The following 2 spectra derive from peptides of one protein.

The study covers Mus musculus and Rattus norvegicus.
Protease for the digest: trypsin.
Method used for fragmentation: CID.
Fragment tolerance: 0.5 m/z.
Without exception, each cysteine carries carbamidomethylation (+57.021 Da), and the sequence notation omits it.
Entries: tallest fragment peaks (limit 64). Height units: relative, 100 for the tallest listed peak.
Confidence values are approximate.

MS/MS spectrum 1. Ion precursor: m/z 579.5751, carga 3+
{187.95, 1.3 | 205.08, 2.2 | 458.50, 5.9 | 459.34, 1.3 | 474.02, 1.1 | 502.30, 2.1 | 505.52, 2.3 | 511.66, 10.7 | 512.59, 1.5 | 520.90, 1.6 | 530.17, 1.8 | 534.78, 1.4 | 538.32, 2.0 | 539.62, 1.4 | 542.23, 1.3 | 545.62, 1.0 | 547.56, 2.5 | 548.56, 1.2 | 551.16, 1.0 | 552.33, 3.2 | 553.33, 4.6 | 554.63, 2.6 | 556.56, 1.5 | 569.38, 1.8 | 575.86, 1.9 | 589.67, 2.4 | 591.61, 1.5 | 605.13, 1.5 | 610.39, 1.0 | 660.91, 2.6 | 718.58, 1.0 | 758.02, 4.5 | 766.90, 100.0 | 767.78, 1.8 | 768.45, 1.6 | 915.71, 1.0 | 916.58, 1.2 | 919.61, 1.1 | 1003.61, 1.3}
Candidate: GM(ox)PDTSEPSNYHNSGK [0.99]
Matched peaks:
{187.95, 1.3 "?" | 205.08, 2.2 "b2" | 458.50, 5.9 "?" | 459.34, 1.3 "?" | 474.02, 1.1 "?" | 502.30, 2.1 "y9++" | 505.52, 2.3 "?" | 511.66, 10.7 "y14+++" | 512.59, 1.5 "?" | 520.90, 1.6 "?" | 530.17, 1.8 "?" | 534.78, 1.4 "?" | 538.32, 2.0 "?" | 539.62, 1.4 "?" | 542.23, 1.3 "?" | 545.62, 1.0 "?" | 547.56, 2.5 "?" | 548.56, 1.2 "?" | 551.16, 1.0 "?" | 552.33, 3.2 "?" | 553.33, 4.6 "?" | 554.63, 2.6 "?" | 556.56, 1.5 "?" | 569.38, 1.8 "?" | 575.86, 1.9 "?" | 589.67, 2.4 "?" | 591.61, 1.5 "?" | 605.13, 1.5 "?" | 610.39, 1.0 "?" | 660.91, 2.6 "y12++" | 718.58, 1.0 "?" | 758.02, 4.5 "y14-H2O++" | 766.90, 100.0 "y14++" | 767.78, 1.8 "?" | 768.45, 1.6 "?" | 915.71, 1.0 "?" | 916.58, 1.2 "?" | 919.61, 1.1 "?" | 1003.61, 1.3 "?"}

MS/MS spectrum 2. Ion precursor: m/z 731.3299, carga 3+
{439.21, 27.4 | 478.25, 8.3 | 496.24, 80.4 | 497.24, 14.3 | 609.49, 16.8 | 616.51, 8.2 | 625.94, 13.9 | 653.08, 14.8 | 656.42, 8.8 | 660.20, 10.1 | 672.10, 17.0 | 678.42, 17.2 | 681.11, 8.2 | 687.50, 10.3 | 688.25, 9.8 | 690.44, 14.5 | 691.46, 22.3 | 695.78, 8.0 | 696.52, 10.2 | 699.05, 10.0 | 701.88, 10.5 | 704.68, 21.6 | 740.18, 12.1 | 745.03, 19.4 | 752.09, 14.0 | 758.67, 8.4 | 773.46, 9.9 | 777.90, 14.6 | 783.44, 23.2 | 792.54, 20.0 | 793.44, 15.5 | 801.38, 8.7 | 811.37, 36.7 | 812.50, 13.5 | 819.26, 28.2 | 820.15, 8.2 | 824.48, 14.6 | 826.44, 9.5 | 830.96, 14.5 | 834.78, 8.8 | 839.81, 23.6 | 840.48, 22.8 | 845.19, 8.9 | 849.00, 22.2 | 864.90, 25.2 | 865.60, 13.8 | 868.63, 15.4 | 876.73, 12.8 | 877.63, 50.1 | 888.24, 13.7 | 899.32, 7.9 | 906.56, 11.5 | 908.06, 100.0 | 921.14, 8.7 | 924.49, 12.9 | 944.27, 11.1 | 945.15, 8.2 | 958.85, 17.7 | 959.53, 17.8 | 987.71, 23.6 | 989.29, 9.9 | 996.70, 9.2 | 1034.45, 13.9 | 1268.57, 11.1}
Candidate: AESECLESGASFLDSLGYTR [0.99]
Matched peaks:
{439.21, 27.4 "y3" | 478.25, 8.3 "y4-H2O" | 496.24, 80.4 "y4" | 497.24, 14.3 "y4 isotope" | 609.49, 16.8 "?" | 616.51, 8.2 "?" | 625.94, 13.9 "?" | 653.08, 14.8 "?" | 656.42, 8.8 "?" | 660.20, 10.1 "?" | 672.10, 17.0 "?" | 678.42, 17.2 "?" | 681.11, 8.2 "?" | 687.50, 10.3 "y13++" | 688.25, 9.8 "?" | 690.44, 14.5 "?" | 691.46, 22.3 "b13++" | 695.78, 8.0 "?" | 696.52, 10.2 "?" | 699.05, 10.0 "?" | 701.88, 10.5 "?" | 704.68, 21.6 "?" | 740.18, 12.1 "?" | 745.03, 19.4 "?" | 752.09, 14.0 "y14++" | 758.67, 8.4 "?" | 773.46, 9.9 "?" | 777.90, 14.6 "?" | 783.44, 23.2 "b15-H2O++" | 792.54, 20.0 "b15++" | 793.44, 15.5 "?" | 801.38, 8.7 "?" | 811.37, 36.7 "y7" | 812.50, 13.5 "y7 isotope" | 819.26, 28.2 "b7" | 820.15, 8.2 "b7 isotope" | 824.48, 14.6 "?" | 826.44, 9.5 "?" | 830.96, 14.5 "?" | 834.78, 8.8 "?" | 839.81, 23.6 "?" | 840.48, 22.8 "?" | 845.19, 8.9 "?" | 849.00, 22.2 "b16++" | 864.90, 25.2 "?" | 865.60, 13.8 "?" | 868.63, 15.4 "?" | 876.73, 12.8 "?" | 877.63, 50.1 "b17++" | 888.24, 13.7 "?" | 899.32, 7.9 "?" | 906.56, 11.5 "?" | 908.06, 100.0 "?" | 921.14, 8.7 "?" | 924.49, 12.9 "y8" | 944.27, 11.1 "?" | 945.15, 8.2 "?" | 958.85, 17.7 "b18++" | 959.53, 17.8 "?" | 987.71, 23.6 "?" | 989.29, 9.9 "?" | 996.70, 9.2 "y18++" | 1034.45, 13.9 "b10" | 1268.57, 11.1 "b12 or y12-H2O"}

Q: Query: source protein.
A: Rho GTPase-activating protein 32 (Arhgap32, Q811P8, Mus musculus).